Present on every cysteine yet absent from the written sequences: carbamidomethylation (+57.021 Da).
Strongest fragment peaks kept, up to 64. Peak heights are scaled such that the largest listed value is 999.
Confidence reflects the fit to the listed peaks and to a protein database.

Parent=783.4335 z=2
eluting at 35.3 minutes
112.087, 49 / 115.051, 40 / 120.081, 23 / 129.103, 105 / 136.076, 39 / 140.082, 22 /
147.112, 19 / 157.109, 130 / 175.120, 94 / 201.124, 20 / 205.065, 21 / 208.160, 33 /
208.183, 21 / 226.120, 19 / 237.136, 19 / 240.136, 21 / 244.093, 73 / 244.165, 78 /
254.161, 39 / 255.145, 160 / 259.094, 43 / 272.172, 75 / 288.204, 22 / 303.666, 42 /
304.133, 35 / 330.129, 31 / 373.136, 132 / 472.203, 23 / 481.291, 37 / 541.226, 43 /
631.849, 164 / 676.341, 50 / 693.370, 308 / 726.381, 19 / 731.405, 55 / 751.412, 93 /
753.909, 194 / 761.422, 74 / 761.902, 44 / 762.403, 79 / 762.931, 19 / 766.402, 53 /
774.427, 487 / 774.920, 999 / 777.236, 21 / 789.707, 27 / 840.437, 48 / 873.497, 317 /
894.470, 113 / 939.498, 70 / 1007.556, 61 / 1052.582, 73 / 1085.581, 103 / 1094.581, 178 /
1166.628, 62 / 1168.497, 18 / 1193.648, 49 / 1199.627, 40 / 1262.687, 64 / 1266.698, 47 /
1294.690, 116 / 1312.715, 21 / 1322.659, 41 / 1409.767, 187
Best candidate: RPLNPDFVLNQPR - 99%
PTMs: none | Mass error: +3.2 ppm | Bonds covered: 11 of 12 | Order not fixed by the main ion series: P5-D6
Annotated peaks: y1 = 175.120; y2 = 272.172; y7 = 873.497; y9 = 1085.581; y10 = 1199.627; y11 = 1312.715; y12 = 1409.767; b2 = 254.161; b4 = 481.291; b6 = 693.370; b7 = 840.437; b8 = 939.498; b9 = 1052.582; b10 = 1166.628; b11 = 1294.690; y1-H2O = 157.109; y2-NH3 = 255.145; b2-NH3 = 237.136; b6-NH3 = 676.341; a11 = 1266.698; p-H2O++ = 774.427; p-NH3++ = 774.920; int QP = 226.120; imm. R-NH3 = 112.087; imm. F = 120.081

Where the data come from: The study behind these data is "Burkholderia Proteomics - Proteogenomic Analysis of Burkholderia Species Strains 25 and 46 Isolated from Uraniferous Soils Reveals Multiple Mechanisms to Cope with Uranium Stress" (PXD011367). The analysed material came from Burkholderia sp. H5.7(2011). Experimental condition: strain: SRS-46; genome: SAMN08567954; material: cells; treatment: untreated (no uranium); dose: 0 µM uranium; time: 1 day; medium: 4 M medium with 0.04% yeast extract. The digest was prepared with trypsin. Acquisition was done on Q Exactive.